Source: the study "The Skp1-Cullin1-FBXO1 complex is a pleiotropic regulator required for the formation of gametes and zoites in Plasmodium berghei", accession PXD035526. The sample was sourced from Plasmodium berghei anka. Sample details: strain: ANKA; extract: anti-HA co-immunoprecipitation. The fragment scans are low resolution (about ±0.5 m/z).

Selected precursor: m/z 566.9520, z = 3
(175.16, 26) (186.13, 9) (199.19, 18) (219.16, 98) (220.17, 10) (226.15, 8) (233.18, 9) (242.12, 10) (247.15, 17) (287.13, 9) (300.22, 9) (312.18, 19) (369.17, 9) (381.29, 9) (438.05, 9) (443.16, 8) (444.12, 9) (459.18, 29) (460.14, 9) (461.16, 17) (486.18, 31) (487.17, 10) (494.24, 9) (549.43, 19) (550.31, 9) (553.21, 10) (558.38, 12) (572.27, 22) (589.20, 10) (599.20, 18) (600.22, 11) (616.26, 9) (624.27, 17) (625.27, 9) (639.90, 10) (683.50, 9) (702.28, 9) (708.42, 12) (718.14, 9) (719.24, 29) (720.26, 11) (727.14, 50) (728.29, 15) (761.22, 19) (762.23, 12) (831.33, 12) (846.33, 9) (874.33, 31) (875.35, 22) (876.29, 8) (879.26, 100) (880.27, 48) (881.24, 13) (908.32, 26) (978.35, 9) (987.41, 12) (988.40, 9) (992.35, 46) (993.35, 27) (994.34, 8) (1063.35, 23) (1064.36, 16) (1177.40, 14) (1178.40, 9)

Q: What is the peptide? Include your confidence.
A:
1. FVSSTNAIC[+57.0215]FLFHR (99%)

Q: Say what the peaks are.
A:
y1: 175.16
a2: 219.16
b2: 247.15
y2: 312.18
y3: 459.18
y3 13C: 460.14
y4: 572.27
y9²⁺: 589.20
y10²⁺: 639.90
y11²⁺: 683.50
y5-NH3: 702.28
y5: 719.24
y5 13C: 720.26
y12²⁺: 727.14
y6: 879.26
y6 13C: 880.27
y7: 992.35
y7 13C: 993.35
y8: 1063.35
y8 13C: 1064.36
y9: 1177.40
y9 13C: 1178.40

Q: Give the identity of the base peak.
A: Peak at m/z 879.26, assigned y6: the last 6 residues (CFLFHR), charge 1+.

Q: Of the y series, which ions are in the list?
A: y1, y2, y3, y4, y5, y6, y7, y8, y9, y10, y11 and y12.

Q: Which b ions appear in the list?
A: b2.